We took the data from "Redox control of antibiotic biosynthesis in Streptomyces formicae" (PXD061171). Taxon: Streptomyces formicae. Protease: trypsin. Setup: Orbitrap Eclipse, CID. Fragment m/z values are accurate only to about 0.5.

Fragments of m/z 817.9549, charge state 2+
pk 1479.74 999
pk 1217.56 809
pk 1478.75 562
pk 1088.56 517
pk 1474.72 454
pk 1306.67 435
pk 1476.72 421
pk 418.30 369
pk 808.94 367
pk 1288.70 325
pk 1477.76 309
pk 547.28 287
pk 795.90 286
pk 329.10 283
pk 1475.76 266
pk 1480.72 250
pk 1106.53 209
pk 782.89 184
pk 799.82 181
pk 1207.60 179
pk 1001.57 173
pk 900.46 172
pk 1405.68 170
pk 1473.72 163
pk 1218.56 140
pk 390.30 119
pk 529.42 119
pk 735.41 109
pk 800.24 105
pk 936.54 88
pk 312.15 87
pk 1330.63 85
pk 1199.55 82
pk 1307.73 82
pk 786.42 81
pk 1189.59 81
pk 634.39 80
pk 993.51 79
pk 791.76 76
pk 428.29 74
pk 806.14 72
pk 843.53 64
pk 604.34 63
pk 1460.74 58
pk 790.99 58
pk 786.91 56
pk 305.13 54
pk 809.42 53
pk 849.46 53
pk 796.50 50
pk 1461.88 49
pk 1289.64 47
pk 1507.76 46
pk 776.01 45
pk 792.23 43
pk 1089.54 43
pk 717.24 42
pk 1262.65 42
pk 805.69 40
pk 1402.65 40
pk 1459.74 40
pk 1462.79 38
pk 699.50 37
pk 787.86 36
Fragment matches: 329.10 (y3), 428.29 (y4), 699.50 (y7), 786.42 (y8), 843.53 (y9), 900.46 (y10), 1001.57 (y11), 1088.56 (y12), 1217.56 (y13), 418.30 (b1), 547.28 (b2), 634.39 (b3), 735.41 (b4), 849.46 (b6), 936.54 (b7), 993.51 (b8), 1106.53 (b9), 1207.60 (b10), 1306.67 (b11), 1460.74 (b13), 312.15 (y3-17), 1199.55 (y13-18), 717.24 (b4-18), 1189.59 (b10-18), 1288.70 (b11-18), 390.30 (a1), 529.42 (b2-18 or y5), 808.94 (p-18^2+), 1218.56 (y13 iso1), 1289.64 (b11-18 iso1), 1307.73 (b11 iso1), 1461.88 (b13 iso1)
Peptide: (tmtpro)-IESTGGSGITVPGR - 99%
Formula: C63[13C]7H120N18[15N]2O24
Share of listed intensity explained: 52%
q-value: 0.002
Specificity: one end was not made by the enzyme
Residues the ladder does not order: P12-G13